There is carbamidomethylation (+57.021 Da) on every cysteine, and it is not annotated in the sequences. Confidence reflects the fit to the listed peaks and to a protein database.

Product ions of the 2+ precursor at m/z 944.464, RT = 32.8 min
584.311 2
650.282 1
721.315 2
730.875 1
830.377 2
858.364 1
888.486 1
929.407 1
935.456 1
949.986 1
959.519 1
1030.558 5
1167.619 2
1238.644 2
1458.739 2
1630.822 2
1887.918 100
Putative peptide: AGETAGYAHAAEISEAAIR [0.90]
Modified residues: none | Formula: C80H126N24O29 | Monoisotopic mass: 1886.9123 Da | Share of listed intensity explained: 98% | Bonds covered: 7 of 18 | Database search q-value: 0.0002 | Organism: Caulobacter vibrioides | Measured neutral mass: 1886.913 Da
Peak assignments:
584.311 2 y11^2
650.282 1 b7
721.315 2 b8
730.875 1 ?
830.377 2 a9
858.364 1 b9
888.486 1 y8
929.407 1 b10
935.456 1 parent-18^2
949.986 1 ?
959.519 1 y9
1030.558 5 y10
1167.619 2 y11
1238.644 2 y12
1458.739 2 y14
1630.822 2 y16
1887.918 100 parent

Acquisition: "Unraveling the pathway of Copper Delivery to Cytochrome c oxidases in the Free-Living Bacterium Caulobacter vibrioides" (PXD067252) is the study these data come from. Sample organism: Caulobacter vibrioides NA1000. Conditions of this sample: strain: NA1000; material: whole cells. Cleavage enzyme: trypsin. Instrument = timsTOF Pro.